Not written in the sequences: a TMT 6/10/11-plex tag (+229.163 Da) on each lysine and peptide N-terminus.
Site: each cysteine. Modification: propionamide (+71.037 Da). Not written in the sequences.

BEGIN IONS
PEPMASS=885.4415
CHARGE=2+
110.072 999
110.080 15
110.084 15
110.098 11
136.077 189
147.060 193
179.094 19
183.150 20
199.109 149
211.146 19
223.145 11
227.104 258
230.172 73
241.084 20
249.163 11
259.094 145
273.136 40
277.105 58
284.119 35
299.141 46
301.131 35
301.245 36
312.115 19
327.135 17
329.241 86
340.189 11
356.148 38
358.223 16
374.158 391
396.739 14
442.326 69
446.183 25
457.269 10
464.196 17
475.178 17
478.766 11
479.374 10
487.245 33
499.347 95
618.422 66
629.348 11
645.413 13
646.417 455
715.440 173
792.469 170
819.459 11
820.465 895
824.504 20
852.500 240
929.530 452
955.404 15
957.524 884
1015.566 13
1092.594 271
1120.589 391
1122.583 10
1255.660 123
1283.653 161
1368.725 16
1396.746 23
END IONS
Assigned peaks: 277.105 -> y(2) | 374.158 -> y(3) | 487.245 -> y(4) | 329.241 -> b(1) | 442.326 -> b(2) | 499.347 -> b(3) | 646.417 -> b(4) | 820.465 -> b(5) | 957.524 -> b(6) | 1120.589 -> b(7) | 1283.653 -> b(8) | 1396.746 -> b(9) | 259.094 -> y(2)-H2O | 356.148 -> y(3)-H2O | 301.245 -> a(1) | 618.422 -> a(4) | 792.469 -> a(5) | 929.530 -> a(6) | 1092.594 -> a(7) | 1255.660 -> a(8) | 183.150 -> internal LP-CO | 199.109 -> internal PE-CO | 211.146 -> internal LP | 227.104 -> internal PE | 273.136 -> internal HY-CO | 284.119 -> internal CH-CO | 299.141 -> internal YY-CO | 301.131 -> internal HY | 312.115 -> internal CH | 327.135 -> internal YY | 340.189 -> internal LPE | 464.196 -> internal HYY | 475.178 -> internal CHY | 110.072 -> immonium H | 136.077 -> immonium Y | 230.172 -> tag ion
Assignment: VLGFCHYYLPEE
P(correct): 0.99
Not ruled out: none found
Modified residues: only the fixed ones
Calculated mass: 1768.8697 Da
Cleavages seen: 10 of 11
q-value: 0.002
Organism: Mus musculus
Measured neutral mass: 1768.868 Da

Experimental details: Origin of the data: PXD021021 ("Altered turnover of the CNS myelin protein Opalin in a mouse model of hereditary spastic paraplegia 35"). The sample material stems from Mus musculus. Sample details: material: brain myelin; mixed conditions: wild type and FA2H knockout at 6, 13 and 17 months. Protein digestion was performed with trypsin. Which instrument? LTQ Orbitrap Velos. The software merged each recognised isotope cluster into one peak at charge 1.